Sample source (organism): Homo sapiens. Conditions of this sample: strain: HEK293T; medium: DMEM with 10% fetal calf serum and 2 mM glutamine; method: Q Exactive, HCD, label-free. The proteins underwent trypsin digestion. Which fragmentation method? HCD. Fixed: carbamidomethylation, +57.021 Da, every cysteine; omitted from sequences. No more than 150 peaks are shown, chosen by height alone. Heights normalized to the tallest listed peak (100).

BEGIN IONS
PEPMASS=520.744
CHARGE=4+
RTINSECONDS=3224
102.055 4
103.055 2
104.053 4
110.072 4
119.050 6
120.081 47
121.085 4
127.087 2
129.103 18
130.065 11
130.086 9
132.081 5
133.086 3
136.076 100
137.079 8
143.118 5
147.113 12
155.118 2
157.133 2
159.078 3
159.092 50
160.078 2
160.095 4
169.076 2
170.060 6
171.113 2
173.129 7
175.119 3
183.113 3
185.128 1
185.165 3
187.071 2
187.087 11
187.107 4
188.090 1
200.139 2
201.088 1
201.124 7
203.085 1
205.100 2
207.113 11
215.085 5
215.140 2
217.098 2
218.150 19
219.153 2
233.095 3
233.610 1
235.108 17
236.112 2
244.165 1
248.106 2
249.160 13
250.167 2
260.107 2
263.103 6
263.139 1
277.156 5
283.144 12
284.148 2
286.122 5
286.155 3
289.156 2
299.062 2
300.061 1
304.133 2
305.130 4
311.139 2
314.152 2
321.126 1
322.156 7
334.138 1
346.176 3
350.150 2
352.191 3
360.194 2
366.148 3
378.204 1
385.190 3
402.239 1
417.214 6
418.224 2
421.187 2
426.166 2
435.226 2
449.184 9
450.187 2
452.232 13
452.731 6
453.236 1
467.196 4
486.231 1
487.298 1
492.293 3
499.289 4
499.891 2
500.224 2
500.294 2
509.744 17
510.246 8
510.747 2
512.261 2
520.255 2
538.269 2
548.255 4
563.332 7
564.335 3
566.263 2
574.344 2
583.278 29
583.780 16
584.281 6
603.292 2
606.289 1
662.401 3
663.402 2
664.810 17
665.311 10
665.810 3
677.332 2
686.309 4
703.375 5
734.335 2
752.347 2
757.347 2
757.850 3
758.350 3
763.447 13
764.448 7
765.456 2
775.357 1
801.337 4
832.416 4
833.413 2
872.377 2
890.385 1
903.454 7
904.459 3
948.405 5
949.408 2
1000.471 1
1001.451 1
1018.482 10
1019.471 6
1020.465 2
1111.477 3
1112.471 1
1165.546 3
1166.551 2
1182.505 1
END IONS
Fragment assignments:
147.113,y1
218.150,y2
703.375,y6
352.191,y6^2
832.416,y7
903.454,y8
452.232,y8^2
1018.482,y9
509.744,y9^2
1165.546,y10
583.278,y10^2
664.810,y11^2
757.850,y12^2
235.108,b2
366.148,b3
467.196,b4
566.263,b5
752.347,b6
129.103,y1-H2O
130.086,y1-NH3
200.139,y2-H2O
201.124,y2-NH3
1000.471,y9-H2O
1001.451,y9-NH3
217.098,b2-H2O
449.184,b4-H2O
548.255,b5-H2O
734.335,b6-H2O
207.113,a2
538.269,a5
159.078,int(DA-CO)
187.071,int(DA)
201.088,int(AE)
203.085,int(AM)
205.100,int(MT-CO)
215.085,int(MT-H2O)
233.095,int(MT)
263.103,int(FD)
283.144,int(YF-CO)
286.122,int(AMT-H2O)
286.155,int(VW)
304.133,int(AMT)
311.139,int(YF)
322.156,int(WY-CO)
334.138,int(FDA)
350.150,int(WY)
426.166,int(YFD)
486.231,int(AEER)
102.055,Imm-E
104.053,Imm-M
120.081,Imm-F
136.076,Imm-Y
159.092,Imm-W
121.085,Imm-F 13C
137.079,Imm-Y 13C
160.095,Imm-W 13C
219.153,y2 13C
236.112,b2 13C
284.148,int(YF-CO) 13C
450.187,b4-H2O 13C
452.731,y8^2 13C
453.236,y8^2 13C2
510.246,y9^2 13C
510.747,y9^2 13C2
583.780,y10^2 13C
584.281,y10^2 13C2
665.311,y11^2 13C
665.810,y11^2 13C2
758.350,y12^2 13C
833.413,y7 13C
904.459,y8 13C
1166.551,y10 13C
Top hit: YAMTVWYFDAEERAEAK (prob. 99%)
Theoretical neutral mass: 2078.9408 Da
Share of listed intensity explained: 70%
Cleavages seen: 12 of 16
From protein: Prolyl hydroxylase EGLN3 (EGLN3, Q9H6Z9)
Order taken from the database: Y1-A2, E12-E15